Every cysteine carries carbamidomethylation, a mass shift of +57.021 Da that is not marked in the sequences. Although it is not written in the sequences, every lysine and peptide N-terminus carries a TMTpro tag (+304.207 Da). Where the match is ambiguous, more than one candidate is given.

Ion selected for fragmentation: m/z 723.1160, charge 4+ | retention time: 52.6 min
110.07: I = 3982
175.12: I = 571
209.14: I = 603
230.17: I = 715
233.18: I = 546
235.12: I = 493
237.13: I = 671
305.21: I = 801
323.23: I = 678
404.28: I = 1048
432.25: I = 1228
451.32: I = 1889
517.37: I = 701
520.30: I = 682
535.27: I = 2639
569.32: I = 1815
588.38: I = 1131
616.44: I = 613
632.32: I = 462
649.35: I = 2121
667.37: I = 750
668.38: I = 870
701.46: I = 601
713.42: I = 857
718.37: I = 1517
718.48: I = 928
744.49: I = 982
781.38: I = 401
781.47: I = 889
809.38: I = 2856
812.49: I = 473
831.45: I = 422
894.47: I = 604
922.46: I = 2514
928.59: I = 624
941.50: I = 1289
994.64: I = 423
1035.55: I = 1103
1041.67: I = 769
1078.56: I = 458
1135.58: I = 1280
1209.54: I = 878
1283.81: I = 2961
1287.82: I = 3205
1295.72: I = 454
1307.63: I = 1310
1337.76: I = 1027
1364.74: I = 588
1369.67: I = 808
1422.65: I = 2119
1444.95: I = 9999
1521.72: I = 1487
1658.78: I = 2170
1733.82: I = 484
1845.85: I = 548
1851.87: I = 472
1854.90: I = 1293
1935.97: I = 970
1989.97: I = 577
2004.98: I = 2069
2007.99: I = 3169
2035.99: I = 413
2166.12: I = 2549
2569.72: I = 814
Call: SQECLIPVHVDGDGHCLVHAVSR (firm)
Mods: only the fixed ones
Calculated mass: 2888.4346 Da
Precursor error: +0.1 ppm
Intensity explained: 38%
Backbone bonds with an ion: 17 of 22
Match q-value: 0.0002
Protein match: Deubiquitinating protein VCPIP1 (Vcpip1, Q8CF97)
Protein positions: 203-225
Identified fragments: 110.07 [immonium H]; 175.12 [y1]; 305.21 [whole tag]; 432.25 [y4]; 520.30 [b2]; 569.32 [y5]; 632.32 [b3-17]; 649.35 [b3]; 668.38 [y6]; 781.38 [a4]; 781.47 [y7]; 809.38 [b4]; 894.47 [a5]; 922.46 [b5]; 941.50 [y8]; 1035.55 [b6]; 1078.56 [y9]; 1135.58 [y10]; 1307.63 [y12]; 1422.65 [y13]; 1521.72 [y14]; 1658.78 [y15]; 1854.90 [y17]

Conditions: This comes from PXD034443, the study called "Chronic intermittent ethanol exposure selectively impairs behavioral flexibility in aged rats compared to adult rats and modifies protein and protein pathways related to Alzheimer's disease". The biological source of the sample is Rattus norvegicus. Conditions of this sample: material: hippocampus; time: aged (70 weeks old at start); tmt mix: ethanol gavage and water gavage rats; fraction: 20. The protein sample was treated with trypsin for digestion. The measurements were made on Q Exactive HF.